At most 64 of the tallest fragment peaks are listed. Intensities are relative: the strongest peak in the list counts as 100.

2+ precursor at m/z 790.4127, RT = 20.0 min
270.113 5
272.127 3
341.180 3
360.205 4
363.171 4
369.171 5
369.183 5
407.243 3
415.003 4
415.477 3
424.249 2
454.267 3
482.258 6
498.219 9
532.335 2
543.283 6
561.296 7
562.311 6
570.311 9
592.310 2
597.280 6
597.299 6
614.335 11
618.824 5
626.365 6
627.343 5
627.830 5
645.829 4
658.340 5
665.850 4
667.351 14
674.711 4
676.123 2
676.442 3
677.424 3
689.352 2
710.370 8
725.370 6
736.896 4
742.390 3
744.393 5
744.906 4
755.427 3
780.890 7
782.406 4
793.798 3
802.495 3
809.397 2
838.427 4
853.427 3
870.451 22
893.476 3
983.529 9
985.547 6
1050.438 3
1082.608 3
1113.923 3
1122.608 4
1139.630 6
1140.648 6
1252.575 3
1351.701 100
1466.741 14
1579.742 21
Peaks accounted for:
1351.701 → y13+
870.451 → y8+
1466.741 → y14+
667.351 → y13-H2O++
614.335 → y6+
983.529 → y9+
498.219 → b5+
570.311 → y11++
710.370 → b7+
561.296 → y11-H2O++
725.370 → y7-NH3+
597.280 → b6+
597.299 → y6-NH3+
1139.630 → y11+
543.283 → y5+
618.824 → y12-H2O++
627.830 → y12++
838.427 → b8+
1122.608 → y11-NH3+
853.427 → y8-NH3+
272.127 → int DGV
1082.608 → y10+
742.390 → y7+
Call: LDPDGVIQQATHGTK
Estimated probability: 99%
Modified residues: none; Theoretical neutral mass: 1578.8002 Da; Precursor mass error: +6.7 ppm; Bond coverage: 10 of 14; Neutral mass: 1578.811 Da; Order not fixed by the main ion series: T11-K15

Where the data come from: The peptides result from digestion with trypsin. Acquisition was done on timsTOF Pro.